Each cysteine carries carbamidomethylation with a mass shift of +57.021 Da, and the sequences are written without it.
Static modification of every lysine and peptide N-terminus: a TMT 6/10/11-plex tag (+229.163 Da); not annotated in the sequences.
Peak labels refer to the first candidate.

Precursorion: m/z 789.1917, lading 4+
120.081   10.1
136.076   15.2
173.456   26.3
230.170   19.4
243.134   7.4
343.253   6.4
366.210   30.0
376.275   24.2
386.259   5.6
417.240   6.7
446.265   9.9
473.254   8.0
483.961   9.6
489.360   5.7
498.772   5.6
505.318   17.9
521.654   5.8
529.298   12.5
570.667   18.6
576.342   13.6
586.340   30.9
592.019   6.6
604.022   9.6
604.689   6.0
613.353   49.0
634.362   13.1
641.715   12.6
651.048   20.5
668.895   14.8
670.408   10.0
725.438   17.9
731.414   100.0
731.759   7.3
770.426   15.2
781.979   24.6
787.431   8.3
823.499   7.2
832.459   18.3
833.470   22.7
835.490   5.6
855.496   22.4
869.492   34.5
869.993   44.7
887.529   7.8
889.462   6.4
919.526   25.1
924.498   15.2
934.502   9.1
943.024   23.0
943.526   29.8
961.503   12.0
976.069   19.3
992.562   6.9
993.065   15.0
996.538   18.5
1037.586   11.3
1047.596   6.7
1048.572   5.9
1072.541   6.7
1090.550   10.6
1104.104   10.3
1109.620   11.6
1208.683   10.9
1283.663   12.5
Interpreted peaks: 230.170 is tag ion | 243.134 is int(EL) | 343.253 is b1 | 366.210 is y4++ | 376.275 is y1 | 446.265 is b7+++ | 483.961 is b8+++ | 505.318 is y2 | 521.654 is b9+++ | 570.667 is b10+++ | 613.353 is b11+++ | 634.362 is y3 | 651.048 is b12+++ | 668.895 is b7++ | 725.438 is b8++ | 731.414 is y4 | 731.759 is b14+++ | 781.979 is b9++ | 832.459 is y5 | 855.496 is b10++ | 919.526 is b11++ | 961.503 is y6 | 976.069 is b12++ | 1072.541 is y7-H2O | 1090.550 is y7
Putative peptide: ICKPLHELIM[+15.9949]QLLEETPEEK
Reliability: secure
PTMs: oxidation on M10
Chemical formula: C132[13C]12H240N29[15N]3O41S2
Calculated mass: 3152.7434 Da
Error: -1.8 ppm
Explained intensity: 49%
Bonds covered: 14 of 19
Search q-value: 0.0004
Order not shown by the fragments: C2-E7

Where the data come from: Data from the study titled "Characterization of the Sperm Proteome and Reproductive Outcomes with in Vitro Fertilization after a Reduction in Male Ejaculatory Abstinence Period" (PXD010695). The material is from Homo sapiens. Digestion protease: trypsin. The mass spectrometer used was Orbitrap Fusion, with HCD as the fragmentation method.